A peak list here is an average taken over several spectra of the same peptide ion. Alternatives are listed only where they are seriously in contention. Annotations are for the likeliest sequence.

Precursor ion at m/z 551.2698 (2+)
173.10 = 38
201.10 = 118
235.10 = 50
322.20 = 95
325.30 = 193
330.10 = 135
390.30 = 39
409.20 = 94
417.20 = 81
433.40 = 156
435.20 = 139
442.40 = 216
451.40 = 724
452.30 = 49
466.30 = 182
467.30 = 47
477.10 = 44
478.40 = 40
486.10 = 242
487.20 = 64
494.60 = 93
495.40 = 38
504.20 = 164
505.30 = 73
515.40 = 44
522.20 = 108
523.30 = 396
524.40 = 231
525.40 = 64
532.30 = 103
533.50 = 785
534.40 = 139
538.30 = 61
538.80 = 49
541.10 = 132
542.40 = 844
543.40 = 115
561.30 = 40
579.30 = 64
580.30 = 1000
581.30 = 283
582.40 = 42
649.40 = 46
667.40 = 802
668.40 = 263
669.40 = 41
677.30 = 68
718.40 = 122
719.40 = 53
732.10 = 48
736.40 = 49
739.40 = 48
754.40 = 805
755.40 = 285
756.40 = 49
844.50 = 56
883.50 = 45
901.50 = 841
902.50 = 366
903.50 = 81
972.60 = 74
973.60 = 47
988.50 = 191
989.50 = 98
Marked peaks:
322.20	y2
409.20	y3
466.30	y4
523.30	y5
580.30	y6
667.40	y7
754.40	y8
901.50	y9
451.40	y9++
988.50	y10
201.10	b2
435.20	b4
522.20	b5
579.30	b6
649.40	y7-H2O
325.30	y7-H2O++
736.40	y8-H2O
883.50	y9-H2O
442.40	y9-H2O++
417.20	b4-H2O
504.20	b5-H2O
561.30	b6-H2O
173.10	a2
542.40	precursor-H2O++
467.30	y4 13C
581.30	y6 13C
668.40	y7 13C
755.40	y8 13C
902.50	y9 13C
989.50	y10 13C
Top hit: ISFSSGGGSFR
Confidence in the match: firm, 99%
Modifications: none | Elemental formula: C48H72N14O16 | Calculated monoisotopic mass: 1100.5251 Da | Explained intensity: 71% | Bonds covered: 9 of 10 | From protein: Keratin, type II cytoskeletal 5 (Krt5, Q6P6Q2) | Protein's organism: Rattus norvegicus | Residues the ladder does not order: F10-R11

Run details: The sample was prepared from Rattus norvegicus. Fragmented by CID. Fragments were measured at unit resolution, so match them within 0.5 m/z.